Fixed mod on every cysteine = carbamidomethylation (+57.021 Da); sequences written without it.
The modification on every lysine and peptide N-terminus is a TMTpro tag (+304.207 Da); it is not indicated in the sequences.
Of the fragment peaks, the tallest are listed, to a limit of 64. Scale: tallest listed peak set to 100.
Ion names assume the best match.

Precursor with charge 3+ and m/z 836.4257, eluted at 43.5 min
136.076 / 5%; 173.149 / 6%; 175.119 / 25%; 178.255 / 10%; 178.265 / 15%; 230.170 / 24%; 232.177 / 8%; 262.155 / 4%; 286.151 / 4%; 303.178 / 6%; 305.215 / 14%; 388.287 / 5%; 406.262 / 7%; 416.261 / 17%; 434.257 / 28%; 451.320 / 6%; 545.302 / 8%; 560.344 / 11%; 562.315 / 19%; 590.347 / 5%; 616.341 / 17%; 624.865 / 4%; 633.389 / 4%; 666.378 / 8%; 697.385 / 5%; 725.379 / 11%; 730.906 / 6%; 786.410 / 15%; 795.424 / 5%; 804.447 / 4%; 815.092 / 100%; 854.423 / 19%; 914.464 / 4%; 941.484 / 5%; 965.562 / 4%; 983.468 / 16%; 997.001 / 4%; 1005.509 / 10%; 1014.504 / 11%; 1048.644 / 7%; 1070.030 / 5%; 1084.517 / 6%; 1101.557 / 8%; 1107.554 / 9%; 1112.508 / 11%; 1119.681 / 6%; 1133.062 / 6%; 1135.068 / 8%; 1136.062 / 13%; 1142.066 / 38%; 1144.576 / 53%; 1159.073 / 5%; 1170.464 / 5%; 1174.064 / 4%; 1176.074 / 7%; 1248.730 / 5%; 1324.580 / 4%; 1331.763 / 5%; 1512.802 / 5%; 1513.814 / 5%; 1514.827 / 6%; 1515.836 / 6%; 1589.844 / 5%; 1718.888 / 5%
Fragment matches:
y1	175.119
y2	303.178
y3	416.261
y4	545.302
y5	616.341
y6	1048.644
y7	1119.681
y7++	560.344
y8	1248.730
y8++	624.865
b1	434.257
b2	562.315
b3	725.379
b4	854.423
b5	983.468
b6	1112.508
y2-NH3	286.151
y9-CH4SO	1331.763
y11-CH4SO	1589.844
y12-CH4SO	1718.888
b8-CH4SO	1324.580
a1	406.262
a3	697.385
a6	1084.517
p-CH4SO+++	815.092
int EAK	633.389
imm Y	136.076
intact tag	305.215
Putative peptide: EQYEEEM[+15.9949]EAKAELQR
Confidence in the match: confident
PTMs: oxidation on M7
Theoretical neutral mass: 2506.2507 Da
Error: +1.8 ppm
Matched intensity: 52%
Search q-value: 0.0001
Taxon: Mus musculus
Measured neutral mass: 2506.255 Da

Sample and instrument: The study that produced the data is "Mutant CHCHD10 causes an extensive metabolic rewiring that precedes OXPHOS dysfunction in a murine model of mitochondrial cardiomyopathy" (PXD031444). Material from Mus musculus was analysed. Recorded for this sample: material: heart. Protein digestion was performed with trypsin. Spectra were recorded on Orbitrap Fusion Lumos using HCD fragmentation.